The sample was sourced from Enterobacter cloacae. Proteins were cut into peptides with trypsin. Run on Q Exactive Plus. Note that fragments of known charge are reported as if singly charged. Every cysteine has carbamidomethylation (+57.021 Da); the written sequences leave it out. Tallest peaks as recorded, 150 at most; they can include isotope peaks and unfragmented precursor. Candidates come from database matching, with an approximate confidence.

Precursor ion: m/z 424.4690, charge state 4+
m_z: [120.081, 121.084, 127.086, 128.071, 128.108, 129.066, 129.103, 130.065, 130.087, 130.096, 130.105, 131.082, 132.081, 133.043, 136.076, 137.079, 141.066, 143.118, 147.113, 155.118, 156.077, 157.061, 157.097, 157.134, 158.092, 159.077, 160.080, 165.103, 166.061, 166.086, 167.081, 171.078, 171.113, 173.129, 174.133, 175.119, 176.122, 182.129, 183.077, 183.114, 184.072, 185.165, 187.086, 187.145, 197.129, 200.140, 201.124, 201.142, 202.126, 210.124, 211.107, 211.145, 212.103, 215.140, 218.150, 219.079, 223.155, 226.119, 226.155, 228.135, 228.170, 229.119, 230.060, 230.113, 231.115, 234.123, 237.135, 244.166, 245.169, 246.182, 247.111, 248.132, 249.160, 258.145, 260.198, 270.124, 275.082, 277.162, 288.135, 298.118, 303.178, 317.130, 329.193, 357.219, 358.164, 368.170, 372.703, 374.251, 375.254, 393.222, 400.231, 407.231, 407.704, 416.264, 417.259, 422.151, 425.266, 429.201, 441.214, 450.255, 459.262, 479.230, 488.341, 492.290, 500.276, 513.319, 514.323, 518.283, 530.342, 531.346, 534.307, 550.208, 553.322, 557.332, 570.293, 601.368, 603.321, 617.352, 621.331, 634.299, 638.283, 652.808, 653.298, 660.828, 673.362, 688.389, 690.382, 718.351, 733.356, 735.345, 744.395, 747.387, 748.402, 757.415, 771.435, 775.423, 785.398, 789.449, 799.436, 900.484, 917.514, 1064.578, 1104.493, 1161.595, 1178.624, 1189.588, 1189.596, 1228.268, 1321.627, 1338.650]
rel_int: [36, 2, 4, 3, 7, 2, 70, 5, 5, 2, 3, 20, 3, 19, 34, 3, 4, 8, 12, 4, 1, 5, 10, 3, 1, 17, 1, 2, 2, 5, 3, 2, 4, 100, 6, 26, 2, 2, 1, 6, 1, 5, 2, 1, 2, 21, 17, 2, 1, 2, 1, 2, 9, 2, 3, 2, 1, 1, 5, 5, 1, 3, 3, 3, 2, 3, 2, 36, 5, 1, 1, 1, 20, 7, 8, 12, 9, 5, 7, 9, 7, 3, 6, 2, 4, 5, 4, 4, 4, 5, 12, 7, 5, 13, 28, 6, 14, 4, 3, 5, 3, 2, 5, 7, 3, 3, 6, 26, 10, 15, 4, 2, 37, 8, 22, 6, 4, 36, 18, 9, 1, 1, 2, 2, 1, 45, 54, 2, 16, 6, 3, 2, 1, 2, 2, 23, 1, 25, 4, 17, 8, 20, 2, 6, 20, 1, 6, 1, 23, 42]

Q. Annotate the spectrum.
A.
  175.119 y1
  303.178 y2
  416.264 y3
  553.322 y4
  277.162 y4 2+
  690.382 y5
  789.449 y6
  917.514 y7
  459.262 y7 2+
  1064.578 y8
  1178.624 y9
  1338.650 y10
  201.124 b2
  258.145 b3
  357.219 b4
  158.092 y1-NH3
  673.362 y5-NH3
  900.484 y7-NH3
  1161.595 y9-NH3
  1321.627 y10-NH3
  183.114 b2-H2O
  173.129 a2
  317.130 internal GVC
  422.151 internal CNF
  550.208 internal CNFQ
  120.081 immonium F
  133.043 immonium C(cam)
  121.084 immonium F M+1
  174.133 a2 M+1
  176.122 y1 M+1
  202.126 b2 M+1

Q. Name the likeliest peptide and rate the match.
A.
1. SIGVCNFQVHHLQR (99%)

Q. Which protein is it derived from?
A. 2,5-didehydrogluconate reductase DkgA (DN595_16040, A0AB37VFC2), residues 134 to 147 (shared; other genes: 5).

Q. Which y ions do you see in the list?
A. y1, y2, y3, y4, y5, y6, y7, y8, y9 and y10.

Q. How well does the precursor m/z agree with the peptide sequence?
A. That is an error of -0.1 ppm, since the calculated m/z is 424.4690.